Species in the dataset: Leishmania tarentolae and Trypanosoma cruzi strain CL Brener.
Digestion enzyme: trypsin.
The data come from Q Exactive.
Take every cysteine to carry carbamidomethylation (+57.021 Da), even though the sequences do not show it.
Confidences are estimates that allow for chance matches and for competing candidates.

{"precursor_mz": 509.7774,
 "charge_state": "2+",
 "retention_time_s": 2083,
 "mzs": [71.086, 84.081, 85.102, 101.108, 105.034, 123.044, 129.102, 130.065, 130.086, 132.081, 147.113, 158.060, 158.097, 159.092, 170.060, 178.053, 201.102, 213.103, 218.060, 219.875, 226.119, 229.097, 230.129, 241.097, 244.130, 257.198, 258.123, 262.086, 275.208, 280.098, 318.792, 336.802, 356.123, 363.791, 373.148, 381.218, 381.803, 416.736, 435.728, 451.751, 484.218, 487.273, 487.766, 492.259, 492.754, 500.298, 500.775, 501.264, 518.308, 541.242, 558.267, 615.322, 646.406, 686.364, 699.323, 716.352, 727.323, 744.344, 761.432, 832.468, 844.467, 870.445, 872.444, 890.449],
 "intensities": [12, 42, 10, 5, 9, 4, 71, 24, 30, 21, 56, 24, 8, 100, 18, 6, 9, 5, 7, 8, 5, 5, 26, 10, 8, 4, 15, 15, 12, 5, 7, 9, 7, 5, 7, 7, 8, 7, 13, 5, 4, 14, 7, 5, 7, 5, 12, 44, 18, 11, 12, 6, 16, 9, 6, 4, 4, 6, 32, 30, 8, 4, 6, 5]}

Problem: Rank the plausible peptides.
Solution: WADKGWKK [very high]

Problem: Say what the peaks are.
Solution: 159.092: imm. W, 129.102: y1-H2O+, 147.113: y1+, 501.264: parent-NH3++, 84.081: imm. K-NH3, 761.432: y6+, 130.086: y1-NH3+, 832.468: y7+, 230.129: a2+, 518.308: y4+, 646.406: y5+, 258.123: b2+, 275.208: y2+, 558.267: b5+, 500.775: parent-H2O++, 541.242: b5-NH3+, 244.130: DK internal, 373.148: b3+, 381.218: y6++, 416.736: y7++, 744.344: b6+, 872.444: b7+, 500.298: y4-H2O+, 101.108: imm. K, 484.218: b4-NH3+, 727.323: b6-NH3+, 716.352: a6+, 257.198: y2-H2O+